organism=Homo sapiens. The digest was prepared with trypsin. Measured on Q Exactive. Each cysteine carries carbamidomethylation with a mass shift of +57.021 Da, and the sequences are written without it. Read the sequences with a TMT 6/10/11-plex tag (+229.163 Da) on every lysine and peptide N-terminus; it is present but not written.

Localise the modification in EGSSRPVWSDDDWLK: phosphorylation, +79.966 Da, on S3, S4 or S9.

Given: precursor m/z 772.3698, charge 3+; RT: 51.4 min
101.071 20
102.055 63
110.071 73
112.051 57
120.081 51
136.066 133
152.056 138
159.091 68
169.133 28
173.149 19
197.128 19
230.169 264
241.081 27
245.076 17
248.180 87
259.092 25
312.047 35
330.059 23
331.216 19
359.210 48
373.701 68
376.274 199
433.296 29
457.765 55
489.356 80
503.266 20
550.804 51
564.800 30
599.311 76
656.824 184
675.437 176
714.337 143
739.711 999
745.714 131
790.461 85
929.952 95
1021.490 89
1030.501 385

A modification at S9 accounts for b5 2+ at 373.701 and b8 2+ at 564.800, whereas one at S4 does not. Compatible with b5 2+ at 373.701, b3 at 503.266 and b8 2+ at 564.800: S9. Not compatible: S3. So it is S9: EGSSRPVWS[+79.9663]DDDWLK.

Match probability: 0.90
Fragment matches:
102.055,imm(E)
159.091,imm(W)
169.133,int(PV-CO)
197.128,int(PV)
230.169,intact tag
331.216,a1
359.210,b1
373.701,b5 2+
376.274,y1
489.356,y2
503.266,b3
564.800,b8 2+
599.311,b9-H3PO4 2+
656.824,b10-H3PO4 2+
675.437,y3
714.337,b11-H3PO4 2+
739.711,precursor-H3PO4 3+
790.461,y4